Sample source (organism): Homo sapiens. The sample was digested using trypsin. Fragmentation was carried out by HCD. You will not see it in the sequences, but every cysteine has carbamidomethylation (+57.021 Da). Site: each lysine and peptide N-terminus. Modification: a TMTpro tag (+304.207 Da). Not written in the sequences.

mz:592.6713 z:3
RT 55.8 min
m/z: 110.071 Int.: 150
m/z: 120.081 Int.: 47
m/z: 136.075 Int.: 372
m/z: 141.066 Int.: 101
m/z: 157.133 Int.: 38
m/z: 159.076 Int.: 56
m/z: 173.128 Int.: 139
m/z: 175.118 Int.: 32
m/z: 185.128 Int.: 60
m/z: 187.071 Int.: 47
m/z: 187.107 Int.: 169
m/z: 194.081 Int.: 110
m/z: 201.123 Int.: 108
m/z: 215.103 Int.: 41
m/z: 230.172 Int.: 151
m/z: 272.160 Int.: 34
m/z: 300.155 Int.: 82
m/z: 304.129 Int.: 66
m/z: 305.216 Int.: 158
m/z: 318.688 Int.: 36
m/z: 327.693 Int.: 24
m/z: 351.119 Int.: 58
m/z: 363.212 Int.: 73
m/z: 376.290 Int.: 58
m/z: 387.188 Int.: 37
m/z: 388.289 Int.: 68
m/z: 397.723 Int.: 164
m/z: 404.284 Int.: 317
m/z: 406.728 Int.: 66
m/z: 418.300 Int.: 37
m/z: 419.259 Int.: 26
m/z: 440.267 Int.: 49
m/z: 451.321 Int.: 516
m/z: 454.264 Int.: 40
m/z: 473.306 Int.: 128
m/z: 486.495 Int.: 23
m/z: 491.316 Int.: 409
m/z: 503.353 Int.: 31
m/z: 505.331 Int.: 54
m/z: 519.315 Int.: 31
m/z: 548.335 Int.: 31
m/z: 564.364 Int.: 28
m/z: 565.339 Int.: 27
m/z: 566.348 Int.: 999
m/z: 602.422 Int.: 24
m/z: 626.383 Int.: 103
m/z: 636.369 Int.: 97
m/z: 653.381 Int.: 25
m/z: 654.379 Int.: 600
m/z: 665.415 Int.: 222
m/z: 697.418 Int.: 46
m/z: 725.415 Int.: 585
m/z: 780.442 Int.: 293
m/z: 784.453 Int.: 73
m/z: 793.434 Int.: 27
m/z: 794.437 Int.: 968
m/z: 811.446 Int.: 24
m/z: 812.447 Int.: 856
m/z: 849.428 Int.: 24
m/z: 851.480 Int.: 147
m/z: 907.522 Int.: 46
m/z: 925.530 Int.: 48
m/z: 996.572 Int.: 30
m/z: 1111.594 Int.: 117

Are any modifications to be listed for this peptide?
Modifications to report: none.

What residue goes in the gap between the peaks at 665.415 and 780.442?
The distance between the peaks is 115.027, which fits the residue mass of aspartate (D), 115.027.

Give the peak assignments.
451.32 = y1 +K; 566.35 = y2 +D; 665.42 = y3 +V; 780.44 = y4 +D; 851.48 = y5 +A; 404.28 = b1 +V; 491.32 = b2 +S; 654.38 = b3 +Y; 725.42 = b4 +A; 812.45 = b5 +S; 925.53 = b6 +L; 996.57 = b7 +A; 1111.59 = b8 +D; 548.34 = y2-H2O; 473.31 = b2-H2O; 636.37 = b3-H2O; 794.44 = b5-H2O; 907.52 = b6-H2O; 376.29 = a1; 626.38 = a3; 697.42 = a4; 784.45 = a5; 141.07 = internal AS-H2O; 157.13 = internal LA-CO; 159.08 = internal AS; 173.13 = internal SL-CO; 185.13 = internal LA; 187.07 = internal AD; 187.11 = internal DV-CO; 201.12 = internal SL; 215.10 = internal DV; 272.16 = internal ASL; 300.16 = internal LAD; 387.19 = internal SLAD; 136.08 = immonium Y; 305.22 = tag ion

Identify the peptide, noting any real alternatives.
1) VSYASLADVDK [99%]

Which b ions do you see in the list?
b1, b2, b3, b4, b5, b6, b7 and b8.